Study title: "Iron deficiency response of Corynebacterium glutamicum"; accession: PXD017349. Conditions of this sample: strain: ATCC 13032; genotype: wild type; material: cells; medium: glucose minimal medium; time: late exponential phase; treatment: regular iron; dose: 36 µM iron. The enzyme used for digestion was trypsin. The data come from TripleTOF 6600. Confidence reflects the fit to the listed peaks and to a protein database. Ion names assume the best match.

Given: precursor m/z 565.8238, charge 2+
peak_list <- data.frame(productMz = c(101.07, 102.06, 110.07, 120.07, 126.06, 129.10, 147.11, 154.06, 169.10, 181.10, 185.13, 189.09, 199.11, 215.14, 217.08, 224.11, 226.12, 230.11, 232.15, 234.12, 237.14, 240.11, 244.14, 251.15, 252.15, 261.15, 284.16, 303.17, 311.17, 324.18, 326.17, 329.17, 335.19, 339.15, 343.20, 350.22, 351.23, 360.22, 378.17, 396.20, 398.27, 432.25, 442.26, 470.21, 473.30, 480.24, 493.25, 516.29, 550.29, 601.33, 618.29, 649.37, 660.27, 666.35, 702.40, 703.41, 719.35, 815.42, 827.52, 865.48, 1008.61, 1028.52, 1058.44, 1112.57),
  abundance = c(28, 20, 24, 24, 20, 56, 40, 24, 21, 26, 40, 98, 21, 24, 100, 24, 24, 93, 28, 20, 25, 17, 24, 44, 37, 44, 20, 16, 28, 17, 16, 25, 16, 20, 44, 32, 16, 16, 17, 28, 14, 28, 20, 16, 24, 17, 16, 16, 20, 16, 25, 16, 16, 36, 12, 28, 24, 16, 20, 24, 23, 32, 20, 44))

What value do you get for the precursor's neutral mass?
1129.633 Da, i.e. (m/z − 1.00728) × 2.

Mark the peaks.
101.07,Imm-Q
129.10,y1-H2O
147.11,y1
189.09,a2
217.08,b2
261.15,y2
343.20,y3-NH3
360.22,y3
442.26,internal LVTQ
473.30,y4

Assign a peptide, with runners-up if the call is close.
SELVTQLVNK
Probability: 99%